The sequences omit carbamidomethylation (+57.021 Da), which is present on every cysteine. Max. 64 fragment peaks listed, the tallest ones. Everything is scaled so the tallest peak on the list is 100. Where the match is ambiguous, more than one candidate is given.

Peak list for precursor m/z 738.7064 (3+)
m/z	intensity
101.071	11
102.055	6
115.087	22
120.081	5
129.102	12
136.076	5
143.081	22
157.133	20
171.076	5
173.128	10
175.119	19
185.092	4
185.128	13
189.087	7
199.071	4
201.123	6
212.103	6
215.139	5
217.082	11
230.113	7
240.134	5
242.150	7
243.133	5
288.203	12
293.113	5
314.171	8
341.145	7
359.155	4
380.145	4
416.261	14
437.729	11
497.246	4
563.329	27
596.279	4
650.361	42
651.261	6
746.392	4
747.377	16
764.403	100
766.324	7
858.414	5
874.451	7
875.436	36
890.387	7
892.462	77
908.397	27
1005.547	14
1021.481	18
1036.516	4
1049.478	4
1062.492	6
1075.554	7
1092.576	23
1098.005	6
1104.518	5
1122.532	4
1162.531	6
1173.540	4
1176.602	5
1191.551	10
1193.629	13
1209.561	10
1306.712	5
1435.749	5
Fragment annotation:
101.071	Q immonium
102.055	E immonium
115.087	a2
120.081	F immonium
136.076	Y immonium
143.081	b2
171.076	internal-TS-H2O
173.128	internal-SL-CO
175.119	y1
189.087	internal-TS
199.071	internal-SE-H2O
201.123	internal-SL
212.103	b3-H2O
215.139	internal-IT
217.082	internal-SE
230.113	b3
242.150	internal-LQ
243.133	internal-EI
288.203	y2
293.113	internal-EY
341.145	b4-H2O
359.155	b4
380.145	internal-SEY
416.261	y3
437.729	y7-H2O^2+
563.329	y4
596.279	b11-H2O^2+
650.361	y5
651.261	b6
746.392	y6-H2O
747.377	y6-NH3
764.403	y6
874.451	y7-H2O
875.436	y7-NH3
890.387	b8-H2O
892.462	y7
908.397	b8
1005.547	y8
1021.481	b9
1036.516	y17^2+
1075.554	y9-NH3
1092.576	y9
1104.518	b10-H2O
1122.532	b10
1176.602	y10-NH3
1191.551	b11-H2O
1193.629	y10
1209.561	b11
1306.712	y11
1435.749	y12
Sequences that fit:
1) AASEYEKEITSLQNSFQLR: 0.99
Elemental formula: C96H152N26O34; Monoisotopic mass: 2213.0964 Da; Precursor error: +0.4 ppm; Backbone bonds with an ion: 16 of 18; From protein: Sarcolemmal membrane-associated protein (SLMAP, Q14BN4); Position in protein: 622-640; Precursor neutral mass: 2213.097 Da

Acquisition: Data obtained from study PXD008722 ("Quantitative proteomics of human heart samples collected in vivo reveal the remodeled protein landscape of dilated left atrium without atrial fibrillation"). Origin (species): Homo sapiens. Recorded for this sample: material: right atrium biopsy; clinical group: mitral valve regurgitation; fraction: 1. The digesting enzyme was trypsin. For these measurements the instrument was Q Exactive and fragmentation was done by HCD.